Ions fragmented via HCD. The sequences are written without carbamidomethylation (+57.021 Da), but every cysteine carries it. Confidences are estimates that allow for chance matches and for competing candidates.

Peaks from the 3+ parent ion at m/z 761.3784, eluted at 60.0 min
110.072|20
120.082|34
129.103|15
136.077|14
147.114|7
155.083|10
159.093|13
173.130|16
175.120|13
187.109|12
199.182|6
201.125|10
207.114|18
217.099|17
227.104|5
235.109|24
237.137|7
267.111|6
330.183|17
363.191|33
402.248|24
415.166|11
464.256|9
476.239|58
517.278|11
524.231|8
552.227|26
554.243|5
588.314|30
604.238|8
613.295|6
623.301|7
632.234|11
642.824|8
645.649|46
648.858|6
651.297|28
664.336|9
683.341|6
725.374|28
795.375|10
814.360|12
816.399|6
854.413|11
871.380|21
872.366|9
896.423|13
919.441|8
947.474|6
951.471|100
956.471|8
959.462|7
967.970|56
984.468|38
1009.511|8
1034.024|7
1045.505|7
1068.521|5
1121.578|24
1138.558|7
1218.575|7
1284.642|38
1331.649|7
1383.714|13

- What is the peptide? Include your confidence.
  FSLPGMEHVYGIPEHADNLR, confident

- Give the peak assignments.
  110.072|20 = imm. H
120.082|34 = imm. F
129.103|15 = none
136.077|14 = imm. Y
147.114|7 = none
155.083|10 = PG internal
159.093|13 = none
173.130|16 = SL-CO internal
175.120|13 = y1
187.109|12 = none
199.182|6 = none
201.125|10 = SL internal
207.114|18 = a2
217.099|17 = b2-H2O
227.104|5 = PE internal
235.109|24 = b2
237.137|7 = HV internal
267.111|6 = EH internal
330.183|17 = b3-H2O
363.191|33 = y6 2+
402.248|24 = y3
415.166|11 = PGME internal
464.256|9 = none
476.239|58 = y8 2+
517.278|11 = y4
524.231|8 = none
552.227|26 = PGMEH internal
554.243|5 = none
588.314|30 = y5
604.238|8 = none
613.295|6 = none
623.301|7 = none
632.234|11 = none
642.824|8 = y11 2+
645.649|46 = y17 3+
648.858|6 = none
651.297|28 = PGMEHV internal
664.336|9 = none
683.341|6 = y18 3+
725.374|28 = y6
795.375|10 = none
814.360|12 = none
816.399|6 = y14-H2O 2+
854.413|11 = y7
871.380|21 = none
872.366|9 = none
896.423|13 = none
919.441|8 = y16 2+
947.474|6 = none
951.471|100 = y8
956.471|8 = none
959.462|7 = y17-NH3 2+
967.970|56 = y17 2+
984.468|38 = none
1009.511|8 = none
1034.024|7 = none
1045.505|7 = b19-H2O 2+
1068.521|5 = none
1121.578|24 = y10
1138.558|7 = none
1218.575|7 = b11
1284.642|38 = y11
1331.649|7 = b12
1383.714|13 = y12